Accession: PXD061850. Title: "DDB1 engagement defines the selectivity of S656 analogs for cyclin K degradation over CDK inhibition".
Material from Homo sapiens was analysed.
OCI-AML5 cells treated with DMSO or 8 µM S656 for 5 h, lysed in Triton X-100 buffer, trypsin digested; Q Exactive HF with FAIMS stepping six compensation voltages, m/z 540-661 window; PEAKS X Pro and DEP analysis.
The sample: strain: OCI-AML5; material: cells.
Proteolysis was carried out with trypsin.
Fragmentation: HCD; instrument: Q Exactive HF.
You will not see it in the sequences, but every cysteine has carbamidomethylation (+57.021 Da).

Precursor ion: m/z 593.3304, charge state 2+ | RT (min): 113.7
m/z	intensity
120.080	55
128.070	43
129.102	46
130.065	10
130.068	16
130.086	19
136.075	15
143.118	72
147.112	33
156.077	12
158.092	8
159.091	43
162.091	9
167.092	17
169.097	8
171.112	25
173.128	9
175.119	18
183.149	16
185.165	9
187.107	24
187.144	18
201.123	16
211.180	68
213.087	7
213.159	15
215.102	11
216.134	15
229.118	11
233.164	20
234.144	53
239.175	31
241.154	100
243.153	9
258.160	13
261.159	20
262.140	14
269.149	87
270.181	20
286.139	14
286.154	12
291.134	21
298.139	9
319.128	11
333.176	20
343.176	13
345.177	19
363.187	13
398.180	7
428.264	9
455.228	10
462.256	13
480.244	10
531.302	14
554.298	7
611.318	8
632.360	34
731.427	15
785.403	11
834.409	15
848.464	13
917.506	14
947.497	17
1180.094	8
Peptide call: (+26)-LEWVGLVESK [very likely]
Mods: an acetaldehyde adduct on the N-terminus | Matched intensity: 41% | Bonds covered: 8 of 9
Peak annotations:
- 147.112: y1
- 234.144: y2
- 363.187: y3
- 462.256: y4
- 632.360: y6
- 731.427: y7
- 917.506: y8
- 269.149: b2
- 455.228: b3
- 554.298: b4
- 611.318: b5
- 129.102: y1-H2O
- 130.086: y1-NH3
- 216.134: y2-H2O
- 345.177: y3-H2O
- 241.154: a2
- 270.181: internal VGL
- 343.176: internal WVG
- 159.091: Imm-W